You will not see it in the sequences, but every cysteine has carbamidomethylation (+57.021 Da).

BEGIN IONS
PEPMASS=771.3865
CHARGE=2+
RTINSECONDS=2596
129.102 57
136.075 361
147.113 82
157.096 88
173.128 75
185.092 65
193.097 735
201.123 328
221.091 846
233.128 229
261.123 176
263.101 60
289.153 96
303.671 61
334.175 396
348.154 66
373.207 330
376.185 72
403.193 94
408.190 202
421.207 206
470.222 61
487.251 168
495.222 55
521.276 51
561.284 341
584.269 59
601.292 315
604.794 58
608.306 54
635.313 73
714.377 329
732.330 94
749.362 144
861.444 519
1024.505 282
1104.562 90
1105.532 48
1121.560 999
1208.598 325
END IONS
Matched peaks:
y1-18	129.10
immonium Y	136.08
y1	147.11
internal SP-28	157.10
internal LS-28	173.13
internal SP	185.09
a2	193.10
internal LS	201.12
b2	221.09
internal PY-28	233.13
internal PY	261.12
b3	334.18
internal SPY	348.15
y3	373.21
b4-18	403.19
internal PYF	408.19
b4	421.21
y4-17	470.22
y4	487.25
internal SPYF	495.22
internal PYFI	521.28
y9(2+)	561.28
y5-17	584.27
y5	601.29
y10(2+)	604.79
internal PYFIN	635.31
y6	714.38
internal PYFINN	749.36
y7	861.44
y8	1024.51
y9	1121.56
y10	1208.60
Sequence: GYLSPYFINNPEK
Estimated probability: 99%
Other candidates: -
Intensity explained: 93%
Cleavages seen: 10 of 12
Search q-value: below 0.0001
Source protein: Chaperonin GroEL (groEL, A0A081VBU0)
Location: 198-210
Observed mass: 1540.758 Da

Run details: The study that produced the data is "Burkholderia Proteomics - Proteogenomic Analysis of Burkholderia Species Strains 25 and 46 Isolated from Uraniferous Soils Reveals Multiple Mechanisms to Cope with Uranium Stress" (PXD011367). Taxonomy: Burkholderia sp. H5.7(2011). The sample: strain: SRS-46; genome: SAMN08567954; material: cells; treatment: untreated (no uranium); dose: 0 µM uranium; time: 1 day; medium: 4 M medium with 0.04% yeast extract. Proteins were digested with trypsin. The peptides were measured on Q Exactive.